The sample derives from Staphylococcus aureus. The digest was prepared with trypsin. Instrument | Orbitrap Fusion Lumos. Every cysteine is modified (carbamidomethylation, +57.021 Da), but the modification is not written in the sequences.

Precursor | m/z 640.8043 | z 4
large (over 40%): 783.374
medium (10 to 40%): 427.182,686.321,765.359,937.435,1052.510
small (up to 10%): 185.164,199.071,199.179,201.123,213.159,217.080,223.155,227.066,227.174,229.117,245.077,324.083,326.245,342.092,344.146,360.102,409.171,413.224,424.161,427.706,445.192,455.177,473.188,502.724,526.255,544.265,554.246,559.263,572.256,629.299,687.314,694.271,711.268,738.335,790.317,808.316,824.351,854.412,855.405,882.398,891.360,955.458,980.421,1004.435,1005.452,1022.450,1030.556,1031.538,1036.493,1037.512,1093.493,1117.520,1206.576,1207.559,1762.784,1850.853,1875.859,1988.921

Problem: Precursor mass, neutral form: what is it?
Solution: Computed: 2559.188 Da. Method: (m/z − 1.00728) × 4.

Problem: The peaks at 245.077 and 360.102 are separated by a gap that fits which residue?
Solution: Taking the difference yields 115.025, in agreement with aspartate (D), residue mass 115.027.

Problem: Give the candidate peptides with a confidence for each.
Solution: EDDLVIITADHGNDPTAPGTDHTR [0.99]

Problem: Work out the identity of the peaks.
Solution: 185.164: internal LV-CO; 199.179: internal II-CO; 201.123: internal DL-CO; 213.159: internal LV; 217.080: a2; 227.066: b2-H2O; 227.174: internal II; 229.117: internal DL; 245.077: b2; 326.245: internal LVI; 342.092: b3-H2O; 344.146: internal DDL; 360.102: b3; 413.224: y3; 427.706: y8++; 445.192: a4; 455.177: b4-H2O; 473.188: b4; 544.265: a5; 554.246: b5-H2O; 572.256: b5; 629.299: y5; 686.321: y6; 738.335: y14++; 765.359: y7-H2O; 783.374: y7; 854.412: y8; 955.458: y9; 1052.510: y10; 1207.559: y23-NH3++; 1762.784: y17; 1875.859: y18; 1988.921: y19

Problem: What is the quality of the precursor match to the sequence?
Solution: The m/z should be 640.8032 in theory, so the error is +1.7 ppm.

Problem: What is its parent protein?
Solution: Phosphopentomutase (deoB, P63925), residues 318 to 341.